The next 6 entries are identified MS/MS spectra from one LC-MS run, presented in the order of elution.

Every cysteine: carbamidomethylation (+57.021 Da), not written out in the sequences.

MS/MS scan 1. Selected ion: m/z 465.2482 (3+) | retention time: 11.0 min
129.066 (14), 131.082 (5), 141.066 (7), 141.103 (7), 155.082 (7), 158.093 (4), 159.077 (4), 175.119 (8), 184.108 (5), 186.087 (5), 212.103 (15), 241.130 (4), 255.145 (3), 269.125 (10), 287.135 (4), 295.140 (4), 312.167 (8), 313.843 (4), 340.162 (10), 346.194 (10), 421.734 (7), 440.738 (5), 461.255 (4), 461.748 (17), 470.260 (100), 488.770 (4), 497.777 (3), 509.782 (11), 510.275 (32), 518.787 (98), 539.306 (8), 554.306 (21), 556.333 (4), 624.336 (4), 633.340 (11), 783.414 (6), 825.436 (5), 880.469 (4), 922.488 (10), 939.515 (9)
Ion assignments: 175.119 (y1); 556.333 (y4); 421.734 (y7²⁺); 939.515 (y8); 470.260 (y8²⁺); 518.787 (y9²⁺); 554.306 (y10²⁺); 633.340 (y12²⁺); 129.066 (b2); 186.087 (b3); 287.135 (b4); 539.306 (y4-NH3); 825.436 (y7-NH3); 922.488 (y8-NH3); 461.255 (y8-H2O²⁺); 461.748 (y8-NH3²⁺); 509.782 (y9-H2O²⁺); 510.275 (y9-NH3²⁺); 624.336 (y12-H2O²⁺); 269.125 (b4-H2O); 340.162 (b5-H2O); 158.093 (a3); 131.082 (int GT-CO); 141.066 (int GT-H2O); 155.082 (int PG); 159.077 (int GT)
Best hit: GAGTAPPGTQPRQR
How sure: 0.99
Next best: none
Formula: C57H96N22O19; Intensity explained: 83%

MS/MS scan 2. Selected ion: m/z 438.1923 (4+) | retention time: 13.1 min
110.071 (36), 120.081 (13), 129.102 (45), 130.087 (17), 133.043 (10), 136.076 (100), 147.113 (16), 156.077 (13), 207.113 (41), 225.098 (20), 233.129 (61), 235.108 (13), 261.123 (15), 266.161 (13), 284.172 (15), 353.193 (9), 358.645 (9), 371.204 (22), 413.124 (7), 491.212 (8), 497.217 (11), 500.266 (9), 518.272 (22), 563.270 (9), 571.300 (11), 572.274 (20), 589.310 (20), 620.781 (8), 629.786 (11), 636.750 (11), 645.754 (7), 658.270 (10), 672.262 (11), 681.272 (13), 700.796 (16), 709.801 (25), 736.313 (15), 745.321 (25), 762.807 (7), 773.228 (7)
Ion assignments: 147.113 (y1); 284.172 (y2); 371.204 (y3); 518.272 (y4); 589.310 (y5); 572.274 (y9²⁺); 629.786 (y10²⁺); 709.801 (y11²⁺); 745.321 (y12²⁺); 497.217 (y12³⁺); 261.123 (b2); 129.102 (y1-H2O); 130.087 (y1-NH3); 266.161 (y2-H2O); 353.193 (y3-H2O); 500.266 (y4-H2O); 571.300 (y5-H2O); 563.270 (y9-H2O²⁺); 620.781 (y10-H2O²⁺); 700.796 (y11-H2O²⁺); 736.313 (y12-H2O²⁺); 681.272 (b11-H2O²⁺); 233.129 (a2); 207.113 (int YA-CO); 225.098 (int SH); 235.108 (int YA); 413.124 (int CDH); 110.071 (imm H); 120.081 (imm F); 133.043 (imm C(cam)); 136.076 (imm Y)
Best hit: PYACDHCEKAFSHK
How sure: 0.99
Next best: none
Formula: C75H108N22O23S2; Intensity explained: 89%

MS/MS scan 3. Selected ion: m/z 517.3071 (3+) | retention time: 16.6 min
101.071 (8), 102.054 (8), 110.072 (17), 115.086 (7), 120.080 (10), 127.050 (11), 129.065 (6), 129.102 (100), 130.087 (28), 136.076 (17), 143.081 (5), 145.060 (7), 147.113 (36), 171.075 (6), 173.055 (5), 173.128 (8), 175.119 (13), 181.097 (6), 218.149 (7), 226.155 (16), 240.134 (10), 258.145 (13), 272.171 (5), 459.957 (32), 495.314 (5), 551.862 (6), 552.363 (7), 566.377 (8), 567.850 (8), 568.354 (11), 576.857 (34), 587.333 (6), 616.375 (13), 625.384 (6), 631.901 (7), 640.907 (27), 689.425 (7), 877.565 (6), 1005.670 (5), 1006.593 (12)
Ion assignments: 147.113 (y1); 587.333 (y5); 576.857 (y10²⁺); 640.907 (y11²⁺); 689.425 (y12²⁺); 459.957 (y12³⁺); 173.055 (b2); 129.102 (y1-H2O); 130.087 (y1-NH3); 258.145 (y2-H2O); 567.850 (y10-H2O²⁺); 568.354 (y10-NH3²⁺); 631.901 (y11-H2O²⁺); 145.060 (a2); 566.377 (int PKALR); 102.054 (imm E)
Best hit: GDPKALRPKPTLEK
How sure: 0.90
Next best: none
Formula: C69H120N20O20; Intensity explained: 61%

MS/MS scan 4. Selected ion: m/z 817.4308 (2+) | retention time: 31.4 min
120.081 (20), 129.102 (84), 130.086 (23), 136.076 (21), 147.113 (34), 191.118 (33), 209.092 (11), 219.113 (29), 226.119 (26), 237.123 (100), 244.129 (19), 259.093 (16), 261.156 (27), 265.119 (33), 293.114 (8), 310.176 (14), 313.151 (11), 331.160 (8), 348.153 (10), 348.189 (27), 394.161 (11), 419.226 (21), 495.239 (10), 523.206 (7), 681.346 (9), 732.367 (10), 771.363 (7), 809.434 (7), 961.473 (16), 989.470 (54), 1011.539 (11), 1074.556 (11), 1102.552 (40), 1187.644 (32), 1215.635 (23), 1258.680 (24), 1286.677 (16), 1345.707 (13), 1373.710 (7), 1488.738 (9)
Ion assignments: 147.113 (y1); 261.156 (y2); 348.189 (y3); 419.226 (y4); 1187.644 (y10); 219.113 (b2); 348.153 (b3); 732.367 (b6); 989.470 (b8); 495.239 (b8²⁺); 1102.552 (b9); 1215.635 (b10); 1286.677 (b11); 1373.710 (b12); 129.102 (y1-H2O); 130.086 (y1-NH3); 244.129 (y2-NH3); 331.160 (y3-NH3); 191.118 (a2); 961.473 (a8); 1074.556 (a9); 1258.680 (a11); 1345.707 (a12); 120.081 (imm F)
Best hit: AFEVERQELLASNK
How sure: 0.99
Next best: none
Formula: C71H116N20O24; Intensity explained: 66%

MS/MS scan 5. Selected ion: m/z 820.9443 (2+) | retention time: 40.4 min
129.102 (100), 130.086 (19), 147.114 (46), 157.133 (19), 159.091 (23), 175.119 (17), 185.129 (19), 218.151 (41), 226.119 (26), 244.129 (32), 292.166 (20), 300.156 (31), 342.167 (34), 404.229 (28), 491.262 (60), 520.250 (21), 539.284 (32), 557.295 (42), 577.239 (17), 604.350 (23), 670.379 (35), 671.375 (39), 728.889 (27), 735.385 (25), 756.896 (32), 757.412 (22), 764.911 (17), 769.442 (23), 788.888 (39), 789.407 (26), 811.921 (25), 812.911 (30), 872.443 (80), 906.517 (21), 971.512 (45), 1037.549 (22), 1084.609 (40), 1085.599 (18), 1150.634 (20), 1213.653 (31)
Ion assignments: 147.114 (y1); 218.151 (y2); 404.229 (y3); 491.262 (y4); 604.350 (y5); 735.385 (y6); 872.443 (y7); 971.512 (y8); 1084.609 (y9); 1213.653 (y10); 671.375 (y11²⁺); 728.889 (y12²⁺); 185.129 (b2); 300.156 (b3); 557.295 (b5); 670.379 (b6); 769.442 (b7); 906.517 (b8); 1037.549 (b9); 1150.634 (b10); 129.102 (y1-H2O); 130.086 (y1-NH3); 539.284 (b5-H2O); 157.133 (a2); 244.129 (int DK); 159.091 (imm W)
Best hit: LADKELVHMISWAK
How sure: 0.99
Next best: none
Formula: C75H121N19O20S; Intensity explained: 73%

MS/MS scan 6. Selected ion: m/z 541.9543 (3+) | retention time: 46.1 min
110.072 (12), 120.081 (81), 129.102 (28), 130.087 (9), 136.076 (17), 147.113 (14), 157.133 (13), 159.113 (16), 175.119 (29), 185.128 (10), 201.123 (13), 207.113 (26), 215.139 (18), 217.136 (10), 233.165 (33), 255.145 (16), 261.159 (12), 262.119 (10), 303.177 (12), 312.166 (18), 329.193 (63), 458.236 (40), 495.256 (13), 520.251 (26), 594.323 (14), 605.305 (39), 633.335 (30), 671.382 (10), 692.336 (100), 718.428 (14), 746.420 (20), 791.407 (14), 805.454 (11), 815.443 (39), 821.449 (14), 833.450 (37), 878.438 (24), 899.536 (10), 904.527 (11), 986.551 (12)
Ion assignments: 175.119 (y1); 329.193 (y3); 458.236 (y4); 605.305 (y5); 692.336 (y6); 791.407 (y7); 878.438 (y8); 520.251 (b4); 633.335 (b5); 746.420 (b6); 833.450 (b7); 255.145 (y2-NH3); 312.166 (y3-NH3); 815.443 (b7-H2O); 718.428 (a6); 805.454 (a7); 201.123 (int LS); 120.081 (imm F)
Best hit: TFRDLLSVSFEGPR
How sure: 0.99
Next best: none
Formula: C73H114N20O22; Intensity explained: 66%

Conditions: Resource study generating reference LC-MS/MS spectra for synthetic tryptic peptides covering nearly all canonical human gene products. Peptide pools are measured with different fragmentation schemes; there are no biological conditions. Recorded for this sample: run type: standard. The technique used to fragment the peptides was HCD. Source: synthetic peptides.